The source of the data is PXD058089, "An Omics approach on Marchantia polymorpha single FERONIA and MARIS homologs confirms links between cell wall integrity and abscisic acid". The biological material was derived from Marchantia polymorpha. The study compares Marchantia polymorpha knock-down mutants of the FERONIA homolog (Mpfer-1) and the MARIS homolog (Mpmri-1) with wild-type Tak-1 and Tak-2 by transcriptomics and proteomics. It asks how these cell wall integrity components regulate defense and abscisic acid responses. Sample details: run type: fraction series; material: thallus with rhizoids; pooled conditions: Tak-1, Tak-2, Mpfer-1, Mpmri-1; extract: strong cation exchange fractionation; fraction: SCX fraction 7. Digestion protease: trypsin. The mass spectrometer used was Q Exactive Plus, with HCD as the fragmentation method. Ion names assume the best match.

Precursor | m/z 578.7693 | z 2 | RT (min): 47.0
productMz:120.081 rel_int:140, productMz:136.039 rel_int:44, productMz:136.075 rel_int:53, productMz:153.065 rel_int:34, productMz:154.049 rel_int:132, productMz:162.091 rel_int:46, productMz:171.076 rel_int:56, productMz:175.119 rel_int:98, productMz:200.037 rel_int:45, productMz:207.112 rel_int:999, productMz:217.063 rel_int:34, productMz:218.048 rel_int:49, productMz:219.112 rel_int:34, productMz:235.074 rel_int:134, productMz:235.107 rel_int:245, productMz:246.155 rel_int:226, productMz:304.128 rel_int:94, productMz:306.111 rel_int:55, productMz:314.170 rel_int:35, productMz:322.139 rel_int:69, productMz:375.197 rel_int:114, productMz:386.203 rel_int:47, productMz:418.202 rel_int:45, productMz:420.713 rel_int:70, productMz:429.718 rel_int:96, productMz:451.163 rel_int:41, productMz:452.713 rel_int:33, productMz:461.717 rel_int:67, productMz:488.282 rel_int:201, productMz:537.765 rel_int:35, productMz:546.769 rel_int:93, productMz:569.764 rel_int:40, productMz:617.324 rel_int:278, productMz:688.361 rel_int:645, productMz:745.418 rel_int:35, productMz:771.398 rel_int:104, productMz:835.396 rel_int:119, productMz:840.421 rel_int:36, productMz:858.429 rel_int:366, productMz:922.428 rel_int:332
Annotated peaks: y1 +R = 175.119, y2 +A = 246.155, y3 +E = 375.197, y4 +L = 488.282, y5 +E = 617.324, y6 +A = 688.361, y7 +M[+15.9949] = 835.396, y7 2+ = 418.202, y8 +S = 922.428, y8 2+ = 461.717, b2 +SF = 235.107, b3 +S = 322.139, y7-CH4SO = 771.398, y7-CH4SO 2+ = 386.203, y8-CH4SO = 858.429, y8-CH4SO 2+ = 429.718, y8-H2O 2+ = 452.713, b3-H2O = 304.128, b4-H2O = 451.163, a2 = 207.112, p-CH4SO 2+ = 546.769, p-H2O 2+ = 569.764, SM[+15.9949]-H2O internal = 217.063, SM[+15.9949] internal = 235.074, SM[+15.9949]A internal = 306.111, AEL internal = 314.170, Imm-F = 120.081
Top hit: SFSM[+15.9949]AELEAR
Est. probability: 0.99
Runners-up: none in contention
PTMs: oxidation on M4
Theoretical neutral mass: 1155.5230 Da
Precursor error: +0.9 ppm
Matched intensity: 88%
Backbone bonds with an ion: 8 of 9
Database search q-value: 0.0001
Observed mass: 1155.524 Da